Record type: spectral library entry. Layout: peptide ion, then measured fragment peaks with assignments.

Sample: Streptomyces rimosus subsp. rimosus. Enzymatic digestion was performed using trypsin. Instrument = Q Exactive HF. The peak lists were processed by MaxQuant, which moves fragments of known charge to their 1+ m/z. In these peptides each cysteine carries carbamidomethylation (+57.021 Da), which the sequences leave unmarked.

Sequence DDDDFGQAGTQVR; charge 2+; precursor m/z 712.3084
110.072 | 9
120.081 | 8 [imm F]
129.103 | 6
143.082 | 3
173.129 | 6
175.119 | 15 [y1]
185.056 | 4
197.129 | 5
203.067 | 6 [a2]
215.139 | 4
223.156 | 7
231.062 | 16 [b2]
251.151 | 5
256.166 | 6
325.188 | 4
339.203 | 14
346.089 | 10 [b3]
357.214 | 6
443.106 | 3 [b4-H2O]
461.116 | 10 [b4]
560.317 | 21 [y5]
597.352 | 14
631.354 | 23 [y6]
634.356 | 4
759.413 | 8 [y7]
763.397 | 6
799.406 | 5 [y8-NH3]
816.433 | 39 [y8]
828.420 | 4
846.432 | 3
903.455 | 31
963.502 | 12 [y9]
967.453 | 30
1002.522 | 9
1066.523 | 9
1078.531 | 4 [y10]
1103.572 | 9
1167.571 | 7
1173.685 | 7
1424.826 | 100
Conf.: 0.99

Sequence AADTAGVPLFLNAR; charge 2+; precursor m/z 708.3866
102.056 | 8
110.072 | 10
120.081 | 6 [imm F]
129.103 | 8
136.076 | 53
143.082 | 6 [b2]
169.098 | 7
175.119 | 15 [y1]
217.083 | 6
227.103 | 6
258.109 | 6 [b3]
270.109 | 5
302.099 | 5
333.188 | 10
341.146 | 5 [b4-H2O]
359.157 | 5 [b4]
399.151 | 11
446.274 | 17
527.297 | 8
529.272 | 8
545.342 | 16
586.370 | 8
640.381 | 6
658.428 | 20
673.289 | 7
685.381 | 7
786.375 | 5
821.490 | 24
830.491 | 100 [y7]
853.528 | 22
888.479 | 5
929.562 | 6 [y8]
950.532 | 19
986.581 | 28 [y9]
1057.618 | 11 [y10]
1079.581 | 6
1136.598 | 19
1251.635 | 24
1415.740 | 16
1668.863 | 15
Conf.: 0.98

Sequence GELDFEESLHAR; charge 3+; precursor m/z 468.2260
101.072 | 9
102.056 | 18 [imm E]
110.072 | 47 [imm H]
120.081 | 100 [imm F]
129.103 | 15
136.076 | 21
141.066 | 24
143.118 | 11
147.113 | 9
159.077 | 27 [a2]
169.098 | 11
169.134 | 9
175.120 | 39 [y1]
183.150 | 16
187.072 | 19 [b2]
187.109 | 17
197.129 | 18
201.124 | 12 [internal-SL]
205.101 | 13
211.145 | 12
233.166 | 10
235.110 | 23
351.685 | 12
355.123 | 9
383.217 | 11 [y3]
534.273 | 9
583.333 | 18 [y5]
603.310 | 10
605.310 | 14
623.281 | 18
688.400 | 10
702.363 | 37
712.375 | 25 [y6]
716.396 | 20
736.367 | 15
823.400 | 19
835.466 | 11
837.442 | 18
841.421 | 20 [y7]
1287.737 | 10
Conf.: 0.99

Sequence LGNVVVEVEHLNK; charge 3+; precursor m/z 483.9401
104.052 | 6
110.072 | 5 [imm H]
120.081 | 12
136.076 | 3
143.118 | 4 [a2]
171.113 | 5 [b2]
171.150 | 7
172.072 | 9
175.120 | 6
183.150 | 3
186.124 | 7
199.145 | 4
214.119 | 4
226.119 | 3
234.124 | 8
271.140 | 8
272.172 | 5
285.157 | 6 [b3]
325.189 | 4
417.733 | 10
419.234 | 10
458.312 | 3
511.301 | 5 [y4]
541.356 | 5
574.340 | 4
640.345 | 5 [y5]
658.374 | 3
737.404 | 9
739.409 | 13 [y6]
739.416 | 3
757.433 | 11
834.458 | 8
837.462 | 4
850.441 | 3 [y7-H2O]
854.487 | 88
868.453 | 13 [y7]
950.548 | 4
967.524 | 13 [y8]
967.572 | 100
1066.592 | 4 [y9]
Conf.: 0.99